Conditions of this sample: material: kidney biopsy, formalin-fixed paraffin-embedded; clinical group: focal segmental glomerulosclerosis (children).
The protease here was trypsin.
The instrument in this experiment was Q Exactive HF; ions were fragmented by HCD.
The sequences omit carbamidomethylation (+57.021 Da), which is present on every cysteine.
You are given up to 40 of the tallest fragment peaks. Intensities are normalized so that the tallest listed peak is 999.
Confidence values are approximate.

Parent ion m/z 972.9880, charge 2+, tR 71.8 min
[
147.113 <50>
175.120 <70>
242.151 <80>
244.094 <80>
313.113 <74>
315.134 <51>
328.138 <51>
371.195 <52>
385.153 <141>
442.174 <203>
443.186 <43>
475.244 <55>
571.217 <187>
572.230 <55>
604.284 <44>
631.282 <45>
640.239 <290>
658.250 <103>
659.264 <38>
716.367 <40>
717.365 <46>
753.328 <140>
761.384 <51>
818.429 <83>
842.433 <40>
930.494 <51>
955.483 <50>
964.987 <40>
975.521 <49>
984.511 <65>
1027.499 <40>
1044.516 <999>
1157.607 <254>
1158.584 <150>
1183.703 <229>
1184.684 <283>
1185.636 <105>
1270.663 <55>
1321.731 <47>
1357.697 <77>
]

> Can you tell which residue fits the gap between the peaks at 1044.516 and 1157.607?
Gap 113.091: leucine or isoleucine (L/I), residue mass 113.084.

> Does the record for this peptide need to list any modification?
The answer is no.

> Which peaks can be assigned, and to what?
175.120 y1 +R
475.244 y3 +NW
604.284 y4 +E
717.365 y5 +L
818.429 y6 +T
1044.516 y8 +PE
1157.607 y9 +L
1270.663 y10 +L
1357.697 y11 +S
1027.499 y8-17
242.151 internal LAG
244.094 internal GGE
315.134 internal AGGE

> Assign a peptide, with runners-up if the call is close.
CLAGGESLLPETLENWR
Estimated confidence: 99%

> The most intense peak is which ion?
The signal at m/z 1044.516 is annotated y8: the last 8 residues (PETLENWR), charge 1+.

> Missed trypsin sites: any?
None.

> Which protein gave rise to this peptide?
Acyl-coenzyme A synthetase ACSM2B, mitochondrial (ACSM2B, Q68CK6), residues 334 to 350.